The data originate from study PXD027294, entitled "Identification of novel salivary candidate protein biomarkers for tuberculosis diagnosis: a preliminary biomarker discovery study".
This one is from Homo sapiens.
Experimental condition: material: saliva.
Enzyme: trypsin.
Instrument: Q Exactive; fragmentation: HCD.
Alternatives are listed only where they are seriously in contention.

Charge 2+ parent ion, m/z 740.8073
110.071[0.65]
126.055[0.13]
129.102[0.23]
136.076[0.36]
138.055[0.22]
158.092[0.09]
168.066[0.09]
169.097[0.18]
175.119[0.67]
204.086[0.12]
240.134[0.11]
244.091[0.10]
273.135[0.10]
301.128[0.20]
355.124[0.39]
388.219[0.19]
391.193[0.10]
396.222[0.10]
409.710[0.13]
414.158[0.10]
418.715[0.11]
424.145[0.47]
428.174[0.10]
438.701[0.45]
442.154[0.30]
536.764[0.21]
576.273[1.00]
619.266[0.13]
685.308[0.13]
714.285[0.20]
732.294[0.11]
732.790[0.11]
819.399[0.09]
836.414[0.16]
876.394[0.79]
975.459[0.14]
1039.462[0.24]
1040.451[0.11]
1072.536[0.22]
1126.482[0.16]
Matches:
1. [Gln->pyro-Glu]-QDQSYHYGQTDR, very strong
PTMs: cyclisation to pyroglutamate on the N-terminus
Intensity explained: 69%
Backbone bonds with an ion: 6 of 11
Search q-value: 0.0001
From protein: Repetin (RPTN, Q6XPR3)
Protein positions: 301-312
Protein's organism: Homo sapiens
Observed mass: 1479.600 Da
Order not fixed by the main ion series: Q1-Q3, H6-Y7, G8-Q9, T10-D11
Explained peaks: 175.119 [y1] | 391.193 [y3] | 576.273 [y5] | 876.394 [y7] | 438.701 [y7++] | 1039.462 [y8] | 1126.482 [y9] | 355.124 [b3] | 442.154 [b4] | 158.092 [y1-NH3] | 619.266 [y10-NH3++] | 424.145 [b4-H2O] | 414.158 [a4] | 732.294 [precursor-NH3++] | 244.091 [internal-DQ] | 273.135 [internal-YH-CO] | 301.128 [internal-YH] | 110.071 [Imm-H] | 136.076 [Imm-Y] | 732.790 [precursor-NH3++ isotope]